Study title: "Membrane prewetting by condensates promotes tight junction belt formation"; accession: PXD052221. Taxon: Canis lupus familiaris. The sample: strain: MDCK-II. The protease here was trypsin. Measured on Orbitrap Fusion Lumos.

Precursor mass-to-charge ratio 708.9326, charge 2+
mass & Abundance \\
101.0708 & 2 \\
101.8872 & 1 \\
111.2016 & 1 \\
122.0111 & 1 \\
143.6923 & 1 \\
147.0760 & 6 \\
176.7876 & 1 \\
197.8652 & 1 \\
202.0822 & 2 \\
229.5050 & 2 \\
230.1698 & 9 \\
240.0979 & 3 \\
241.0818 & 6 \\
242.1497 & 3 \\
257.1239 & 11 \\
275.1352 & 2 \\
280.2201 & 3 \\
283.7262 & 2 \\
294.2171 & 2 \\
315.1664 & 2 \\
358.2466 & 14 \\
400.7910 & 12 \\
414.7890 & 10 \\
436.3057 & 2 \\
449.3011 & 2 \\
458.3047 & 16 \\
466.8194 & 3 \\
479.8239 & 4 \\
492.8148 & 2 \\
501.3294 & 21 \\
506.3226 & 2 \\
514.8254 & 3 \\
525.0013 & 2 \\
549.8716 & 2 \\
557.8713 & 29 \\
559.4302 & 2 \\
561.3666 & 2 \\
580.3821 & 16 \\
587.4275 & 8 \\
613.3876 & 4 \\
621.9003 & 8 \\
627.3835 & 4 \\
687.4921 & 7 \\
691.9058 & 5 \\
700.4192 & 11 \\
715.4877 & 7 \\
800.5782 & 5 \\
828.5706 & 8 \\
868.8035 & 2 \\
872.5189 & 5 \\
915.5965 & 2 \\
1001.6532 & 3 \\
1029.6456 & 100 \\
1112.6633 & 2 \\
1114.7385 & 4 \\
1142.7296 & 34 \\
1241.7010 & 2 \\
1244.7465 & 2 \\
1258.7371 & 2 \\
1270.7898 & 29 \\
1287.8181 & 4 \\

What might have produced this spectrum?
(tmt)-K(tmt)QISNLQQ
Confidence: 99%

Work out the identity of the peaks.
1029.6456 → b5
1142.7296 → b6
1270.7898 → b7
458.3047 → b4++
257.1239 → y2-H2O
700.4192 → precursor-NH3++
230.1698 → whole tag
587.4275 → b1
828.5706 → b3
687.4921 → a2
715.4877 → b2
147.0760 → y1
800.5782 → a3
1114.7385 → a6
627.3835 → b7-NH3++
1001.6532 → a5
242.1497 → internal QI
915.5965 → b4
506.3226 → b5-H2O++
202.0822 → internal SN
275.1352 → y2
449.3011 → b4-H2O++
101.0708 → Q immonium
559.4302 → a1
315.1664 → internal ISN

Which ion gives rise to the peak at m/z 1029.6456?
The identity of the m/z 1029.6456 peak is b5: the first 5 residues (KQISN), charge 1+.

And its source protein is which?
Keratin, type II cytoskeletal 1 (KRT1, P04264, Homo sapiens), residues 417 to 424.